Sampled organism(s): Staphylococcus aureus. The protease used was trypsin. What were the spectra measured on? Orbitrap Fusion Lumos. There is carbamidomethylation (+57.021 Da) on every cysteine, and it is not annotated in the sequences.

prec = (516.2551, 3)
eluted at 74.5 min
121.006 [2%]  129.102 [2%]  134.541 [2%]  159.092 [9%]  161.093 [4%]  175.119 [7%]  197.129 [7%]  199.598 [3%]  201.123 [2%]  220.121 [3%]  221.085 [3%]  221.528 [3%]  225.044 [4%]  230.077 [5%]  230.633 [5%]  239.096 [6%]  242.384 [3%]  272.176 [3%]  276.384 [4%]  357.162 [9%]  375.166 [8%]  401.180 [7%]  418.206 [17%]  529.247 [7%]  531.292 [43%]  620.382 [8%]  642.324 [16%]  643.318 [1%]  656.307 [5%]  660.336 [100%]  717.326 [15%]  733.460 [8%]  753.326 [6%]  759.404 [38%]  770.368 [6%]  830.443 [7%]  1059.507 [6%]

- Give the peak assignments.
  immonium W at 159.092, a2+ at 161.093, y1+ at 175.119, internal ND at 230.077, b3-H2O+ at 357.162, b3+ at 375.166, y3-NH3+ at 401.180, y3+ at 418.206, internal WLND at 529.247, y4+ at 531.292, y5-H2O+ at 642.324, y5+ at 660.336, b6+ at 717.326, y6+ at 759.404, y7+ at 830.443, y9+ at 1059.507

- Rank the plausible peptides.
  TSWLNDAVELNER
Confidence: very high

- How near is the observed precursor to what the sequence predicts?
  We calculate m/z 516.2547, so the error is +0.7 ppm.

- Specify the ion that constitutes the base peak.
  The m/z 660.336 peak is y5+, meaning the last 5 residues (ELNER), charge 1+.

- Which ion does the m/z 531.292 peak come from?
  The identity of the m/z 531.292 peak is y4+: the last 4 residues (LNER), charge 1+.

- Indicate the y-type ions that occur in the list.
  y1, y3, y4, y5, y6, y7 and y9.